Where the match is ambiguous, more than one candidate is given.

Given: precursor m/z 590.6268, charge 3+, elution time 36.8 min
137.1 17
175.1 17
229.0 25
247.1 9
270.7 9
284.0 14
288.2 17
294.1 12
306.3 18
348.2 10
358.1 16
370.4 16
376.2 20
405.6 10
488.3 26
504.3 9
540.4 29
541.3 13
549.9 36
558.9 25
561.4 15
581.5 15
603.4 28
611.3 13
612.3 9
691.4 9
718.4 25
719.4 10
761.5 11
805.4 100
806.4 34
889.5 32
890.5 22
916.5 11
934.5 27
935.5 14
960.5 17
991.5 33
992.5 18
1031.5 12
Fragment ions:
504.3 → y4
761.5 → y6
889.5 → y8
960.5 → y9
1031.5 → y10
540.4 → b4
611.3 → b5
991.5 → b10-18
541.3 → b4 iso1
890.5 → y8 iso1
992.5 → b10-18 iso1
ID: (ac)-QLQQAQAAGAEQEVEK
Match probability: 90%
Modifications: acetylation on the N-terminus | Molecular formula: C73H120N22O29 | Error: -0.3 ppm | Intensity explained: 26% | Cleavages seen: 7 of 15 | Protein match: Flap endonuclease 1 (FEN1, P39748) | Location: 110-125 | Taxon: Homo sapiens | Neutral mass: 1768.859 Da | Stretches of unproven order: Q1-Q4, G9-A10, E11-Q12, E13-K16

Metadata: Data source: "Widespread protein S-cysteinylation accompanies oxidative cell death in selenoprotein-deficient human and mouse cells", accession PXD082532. Species listed for the study: Homo sapiens and Mus musculus. Protease used: trypsin. Measured on Orbitrap Fusion Lumos (HCD). Fragment masses are of low resolution, good to about 0.5 m/z.